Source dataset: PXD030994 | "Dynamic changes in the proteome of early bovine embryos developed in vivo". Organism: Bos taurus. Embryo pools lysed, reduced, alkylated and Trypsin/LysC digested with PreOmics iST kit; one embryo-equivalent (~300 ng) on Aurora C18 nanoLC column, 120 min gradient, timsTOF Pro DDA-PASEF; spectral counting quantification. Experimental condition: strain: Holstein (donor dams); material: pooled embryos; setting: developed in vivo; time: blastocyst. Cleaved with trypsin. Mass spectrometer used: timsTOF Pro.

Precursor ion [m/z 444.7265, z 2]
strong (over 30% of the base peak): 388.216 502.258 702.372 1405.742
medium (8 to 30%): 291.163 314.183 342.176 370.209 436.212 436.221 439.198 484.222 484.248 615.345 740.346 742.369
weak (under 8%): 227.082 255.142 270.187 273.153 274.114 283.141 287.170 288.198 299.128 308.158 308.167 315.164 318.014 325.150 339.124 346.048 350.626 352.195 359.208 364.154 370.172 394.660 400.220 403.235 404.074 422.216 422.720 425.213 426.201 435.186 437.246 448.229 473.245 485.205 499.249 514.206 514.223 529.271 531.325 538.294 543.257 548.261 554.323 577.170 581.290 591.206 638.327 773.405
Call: WSLNPSGK (prob. 99%)
Elemental formula: C40H61N11O12; Calculated mass: 887.4501 Da; Share of listed intensity explained: 52%; Backbone bonds with an ion: 5 of 7; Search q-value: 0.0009; Protein: Tissue alpha-L-fucosidase (FUCA1, Q2KIM0); Protein positions: 433-440; Organism: Bos taurus; Observed mass: 887.438 Da
Fragment matches: 702.372 is y7, 388.216 is y4, 502.258 is y5, 615.345 is y6, 291.163 is y3, 484.248 is y5-H2O, 370.209 is y4-H2O, 436.212 is parent-NH3(2+), 315.164 is internal SLN, 359.208 is a3, 274.114 is b2, 273.153 is y3-H2O